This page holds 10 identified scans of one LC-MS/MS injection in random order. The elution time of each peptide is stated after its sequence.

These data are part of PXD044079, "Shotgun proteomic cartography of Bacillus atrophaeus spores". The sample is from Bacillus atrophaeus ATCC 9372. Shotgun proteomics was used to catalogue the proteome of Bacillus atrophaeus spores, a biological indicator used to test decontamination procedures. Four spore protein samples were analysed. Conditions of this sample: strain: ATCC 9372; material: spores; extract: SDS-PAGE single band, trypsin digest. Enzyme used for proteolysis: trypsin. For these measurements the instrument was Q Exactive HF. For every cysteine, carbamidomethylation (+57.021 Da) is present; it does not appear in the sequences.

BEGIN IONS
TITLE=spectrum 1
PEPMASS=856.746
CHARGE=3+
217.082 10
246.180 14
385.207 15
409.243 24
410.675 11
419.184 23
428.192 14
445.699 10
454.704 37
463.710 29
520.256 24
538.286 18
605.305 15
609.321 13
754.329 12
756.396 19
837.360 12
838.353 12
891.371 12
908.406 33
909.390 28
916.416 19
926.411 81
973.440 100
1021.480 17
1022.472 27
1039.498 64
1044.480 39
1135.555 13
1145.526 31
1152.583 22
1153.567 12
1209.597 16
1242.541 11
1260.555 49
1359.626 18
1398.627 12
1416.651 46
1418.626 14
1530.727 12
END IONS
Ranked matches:
1. QHVCTQTAIIGVDTAGCFAEYVK	99%
Annotation: 217.082: internal DT | 246.180: y2 | 385.207: internal IGVD | 409.243: y3 | 419.184: b7-H2O²⁺ | 428.192: b7²⁺ | 454.704: b8-H2O²⁺ | 463.710: b8²⁺ | 520.256: b9²⁺ | 538.286: y4 | 605.305: b11²⁺ | 609.321: y5 | 754.329: b6 | 756.396: y6 | 837.360: b7-H2O | 838.353: b7-NH3 | 908.406: b8-H2O | 909.390: b8-NH3 | 916.416: y7 | 926.411: b8 | 973.440: y8 | 1021.480: b9-H2O | 1022.472: b9-NH3 | 1039.498: b9 | 1044.480: y9 | 1135.555: b10-NH3 | 1145.526: y10 | 1152.583: b10 | 1209.597: b11 | 1242.541: y11-H2O | 1260.555: y11 | 1359.626: y12 | 1398.627: y13-H2O | 1416.651: y13
RT (min): 101.6

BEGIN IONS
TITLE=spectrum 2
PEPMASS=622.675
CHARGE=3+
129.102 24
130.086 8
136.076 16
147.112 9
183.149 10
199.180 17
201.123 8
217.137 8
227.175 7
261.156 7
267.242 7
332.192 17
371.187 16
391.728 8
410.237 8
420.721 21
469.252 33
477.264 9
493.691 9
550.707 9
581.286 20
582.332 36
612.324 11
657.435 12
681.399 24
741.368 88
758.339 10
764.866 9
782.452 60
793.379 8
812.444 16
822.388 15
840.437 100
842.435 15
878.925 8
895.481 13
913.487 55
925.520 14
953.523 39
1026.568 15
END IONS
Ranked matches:
1. MGRPAVEVIMTVLHAGGK	99%
Annotation: 129.102: y1-H2O | 130.086: y1-NH3 | 147.112: y1 | 201.123: internal TV | 261.156: y3 | 332.192: y4 | 371.187: b7²⁺ | 391.728: y8²⁺ | 420.721: b8²⁺ | 469.252: y5 | 477.264: b9²⁺ | 582.332: y6 | 612.324: b6 | 681.399: y7 | 741.368: b7 | 782.452: y8 | 812.444: a8 | 840.437: b8 | 895.481: y9-H2O | 913.487: y9 | 925.520: a9 | 953.523: b9 | 1026.568: y10
RT (min): 105.5

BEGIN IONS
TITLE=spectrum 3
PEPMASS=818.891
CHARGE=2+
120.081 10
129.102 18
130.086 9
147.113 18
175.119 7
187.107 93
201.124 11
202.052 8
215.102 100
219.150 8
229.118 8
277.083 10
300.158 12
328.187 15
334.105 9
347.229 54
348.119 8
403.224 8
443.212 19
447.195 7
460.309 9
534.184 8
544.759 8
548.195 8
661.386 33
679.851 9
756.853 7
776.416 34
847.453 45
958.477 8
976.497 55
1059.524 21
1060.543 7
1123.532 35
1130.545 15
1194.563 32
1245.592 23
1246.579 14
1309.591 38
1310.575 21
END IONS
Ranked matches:
1. DVLDAM[Oxidation]EADSNISLK	99%
Annotation: 129.102: y1-H2O | 130.086: y1-NH3 | 147.113: y1 | 187.107: a2 | 201.124: internal IS | 215.102: b2 | 229.118: internal LD | 277.083: internal M[Oxidation]E | 328.187: b3 | 334.105: internal DAM[Oxidation] | 347.229: y3 | 348.119: internal AM[Oxidation]E | 443.212: b4 | 460.309: y4 | 661.386: y6 | 776.416: y7 | 847.453: y8 | 958.477: y9-H2O | 976.497: y9 | 1059.524: y10-CH4SO | 1123.532: y10 | 1194.563: y11 | 1245.592: y12-CH4SO | 1309.591: y12
RT (min): 87.8

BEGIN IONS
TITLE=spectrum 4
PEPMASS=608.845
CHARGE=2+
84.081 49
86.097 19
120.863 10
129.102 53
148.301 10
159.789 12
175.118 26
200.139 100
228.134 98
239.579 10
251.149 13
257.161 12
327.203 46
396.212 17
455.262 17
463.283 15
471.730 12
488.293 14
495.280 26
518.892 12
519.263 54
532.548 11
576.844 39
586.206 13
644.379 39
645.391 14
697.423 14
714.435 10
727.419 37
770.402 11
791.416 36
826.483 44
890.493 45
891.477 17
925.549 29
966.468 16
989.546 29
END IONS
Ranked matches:
1. NIVVM[Oxidation]GVANKR	99%
Annotation: 84.081: immonium K-NH3 | 86.097: immonium L/I | 175.118: y1 | 200.139: a2 | 228.134: b2 | 327.203: b3 | 396.212: y7²⁺ | 463.283: y9-CH4SO²⁺ | 488.293: y4 | 495.280: y9²⁺ | 576.844: precursor-CH4SO²⁺ | 644.379: y6 | 727.419: y7-CH4SO | 791.416: y7 | 826.483: y8-CH4SO | 890.493: y8 | 925.549: y9-CH4SO | 989.546: y9
RT (min): 32.5

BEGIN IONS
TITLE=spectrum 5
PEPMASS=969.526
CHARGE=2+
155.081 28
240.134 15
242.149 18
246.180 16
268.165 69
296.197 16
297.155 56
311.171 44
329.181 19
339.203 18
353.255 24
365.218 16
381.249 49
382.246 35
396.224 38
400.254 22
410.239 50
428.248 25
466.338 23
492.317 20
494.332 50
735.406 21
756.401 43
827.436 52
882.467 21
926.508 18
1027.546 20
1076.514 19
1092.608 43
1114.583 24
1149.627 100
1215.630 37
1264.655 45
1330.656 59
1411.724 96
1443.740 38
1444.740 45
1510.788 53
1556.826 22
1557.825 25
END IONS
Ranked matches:
1. AGLSVVFDGPIFNEFVVK	99%
Annotation: 242.149: b3 | 246.180: y2 | 268.165: internal GPI | 311.171: b4-H2O | 329.181: b4 | 400.254: a5 | 410.239: b5-H2O | 428.248: b5 | 492.317: y4 | 735.406: y6 | 882.467: y7 | 1092.608: y9 | 1149.627: y10 | 1264.655: y11 | 1411.724: y12 | 1510.788: y13
RT (min): 120.3

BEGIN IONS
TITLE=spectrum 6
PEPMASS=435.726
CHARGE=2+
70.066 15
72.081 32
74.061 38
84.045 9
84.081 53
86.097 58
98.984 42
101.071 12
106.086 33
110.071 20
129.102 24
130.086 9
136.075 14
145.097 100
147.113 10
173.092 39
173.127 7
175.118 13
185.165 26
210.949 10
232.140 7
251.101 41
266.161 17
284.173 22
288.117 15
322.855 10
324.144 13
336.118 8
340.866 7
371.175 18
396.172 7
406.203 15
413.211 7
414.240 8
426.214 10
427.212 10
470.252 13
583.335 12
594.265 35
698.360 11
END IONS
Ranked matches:
1. TADIWHK	99%
Annotation: 74.061: a1 | 84.081: immonium K-NH3 | 86.097: immonium L/I | 110.071: immonium H | 129.102: y1-H2O | 130.086: y1-NH3 | 145.097: a2 | 147.113: y1 | 173.092: b2 | 266.161: y2-H2O | 284.173: y2 | 288.117: b3 | 324.144: internal WH | 427.212: precursor-NH3²⁺ | 470.252: y3 | 583.335: y4 | 698.360: y5
RT (min): 30.9

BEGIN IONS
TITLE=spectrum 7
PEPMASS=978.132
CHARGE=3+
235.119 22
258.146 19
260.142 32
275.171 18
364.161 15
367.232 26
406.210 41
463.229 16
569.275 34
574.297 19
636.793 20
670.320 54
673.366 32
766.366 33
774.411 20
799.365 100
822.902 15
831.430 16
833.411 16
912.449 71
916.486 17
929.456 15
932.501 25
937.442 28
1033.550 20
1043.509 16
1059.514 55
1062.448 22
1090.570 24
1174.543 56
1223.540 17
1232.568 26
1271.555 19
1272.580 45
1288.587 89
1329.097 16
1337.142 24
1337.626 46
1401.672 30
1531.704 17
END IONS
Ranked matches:
1. MKPLPHEVTGPDNDLNDFIETYMQK	99%
Annotation: 235.119: internal PH | 258.146: y2-NH3 | 260.142: b2 | 275.171: y2 | 364.161: internal PHE | 406.210: y3 | 463.229: internal PHEV | 569.275: y4 | 574.297: internal PLPHE | 670.320: y5 | 673.366: internal PLPHEV | 766.366: b14²⁺ | 799.365: y6 | 822.902: b15²⁺ | 912.449: y7 | 932.501: b8 | 937.442: b17²⁺ | 1033.550: b9 | 1059.514: y8 | 1090.570: b10 | 1174.543: y9 | 1223.540: y21-NH3²⁺ | 1271.555: y10-NH3 | 1288.587: y10 | 1401.672: y11
RT (min): 107.8

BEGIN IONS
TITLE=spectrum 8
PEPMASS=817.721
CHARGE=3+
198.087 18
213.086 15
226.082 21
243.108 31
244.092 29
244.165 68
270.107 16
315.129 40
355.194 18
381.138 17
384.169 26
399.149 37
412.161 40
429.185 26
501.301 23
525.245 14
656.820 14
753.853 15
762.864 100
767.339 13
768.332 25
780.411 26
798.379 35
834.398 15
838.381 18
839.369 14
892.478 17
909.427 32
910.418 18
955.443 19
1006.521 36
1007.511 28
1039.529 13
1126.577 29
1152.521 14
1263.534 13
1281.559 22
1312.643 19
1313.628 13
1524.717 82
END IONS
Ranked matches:
1. QNWLNEAAPDGESFEYVKEPK	99%
Annotation: 213.086: internal PD | 226.082: b2-NH3 | 243.108: b2 | 244.092: internal NE | 244.165: y2 | 270.107: internal PDG | 315.129: internal NEA | 355.194: y3-H2O | 399.149: internal PDGE | 412.161: b3-NH3 | 429.185: b3 | 501.301: y4 | 525.245: b4-NH3 | 656.820: y11²⁺ | 753.853: y13-H2O²⁺ | 762.864: y13²⁺ | 767.339: b6-H2O | 768.332: b6-NH3 | 798.379: y14²⁺ | 838.381: b7-H2O | 839.369: b7-NH3 | 892.478: y7 | 909.427: b8-H2O | 955.443: y17²⁺ | 1039.529: y8 | 1126.577: y9 | 1312.643: y11 | 1524.717: y13
RT (min): 92.8

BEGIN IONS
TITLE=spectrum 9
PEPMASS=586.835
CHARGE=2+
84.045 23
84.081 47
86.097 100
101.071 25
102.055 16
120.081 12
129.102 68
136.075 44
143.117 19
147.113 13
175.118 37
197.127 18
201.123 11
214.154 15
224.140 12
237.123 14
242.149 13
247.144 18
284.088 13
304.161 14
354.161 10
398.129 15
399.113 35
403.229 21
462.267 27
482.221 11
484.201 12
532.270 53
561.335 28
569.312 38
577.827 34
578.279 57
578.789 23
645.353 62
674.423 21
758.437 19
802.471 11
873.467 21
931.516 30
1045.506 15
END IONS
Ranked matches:
1. QLEQLVTVSR	99%
Annotation: 84.045: immonium E-H2O | 86.097: immonium L/I | 101.071: a1 | 102.055: immonium E | 175.118: y1 | 214.154: a2 | 224.140: b2-H2O | 242.149: b2 | 354.161: b3-NH3 | 462.267: y4 | 482.221: b4-NH3 | 561.335: y5 | 577.827: precursor-H2O²⁺ | 674.423: y6 | 802.471: y7 | 931.516: y8
Probable second peptide in the scan: QGDDLLEVER/2 at m/z 587.29, with 304.161: y2 | 403.229: y3 | 532.270: y4 | 645.353: y5 | 758.437: y6 | 873.467: y7
RT (min): 69.4

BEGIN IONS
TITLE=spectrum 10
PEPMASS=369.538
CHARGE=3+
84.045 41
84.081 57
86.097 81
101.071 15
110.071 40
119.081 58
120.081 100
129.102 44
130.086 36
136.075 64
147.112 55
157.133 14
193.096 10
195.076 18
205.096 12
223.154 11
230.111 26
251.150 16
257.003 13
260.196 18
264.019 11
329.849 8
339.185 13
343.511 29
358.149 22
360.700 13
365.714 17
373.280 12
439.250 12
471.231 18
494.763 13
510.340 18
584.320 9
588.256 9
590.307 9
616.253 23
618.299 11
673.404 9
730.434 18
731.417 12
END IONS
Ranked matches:
1. TQFGYHIIK	99%
Annotation: 84.045: immonium Q-NH3 | 84.081: immonium K-NH3 | 86.097: immonium L/I | 101.071: immonium Q | 110.071: immonium H | 120.081: immonium F | 129.102: y1-H2O | 130.086: y1-NH3 | 136.075: immonium Y | 147.112: y1 | 205.096: internal FG | 223.154: internal HI-CO | 230.111: b2 | 251.150: internal HI | 260.196: y2 | 358.149: internal GYH | 365.714: y6²⁺ | 373.280: y3 | 439.250: y7²⁺ | 471.231: internal GYHI | 494.763: y8-NH3²⁺ | 510.340: y4 | 673.404: y5 | 730.434: y6
RT (min): 53.1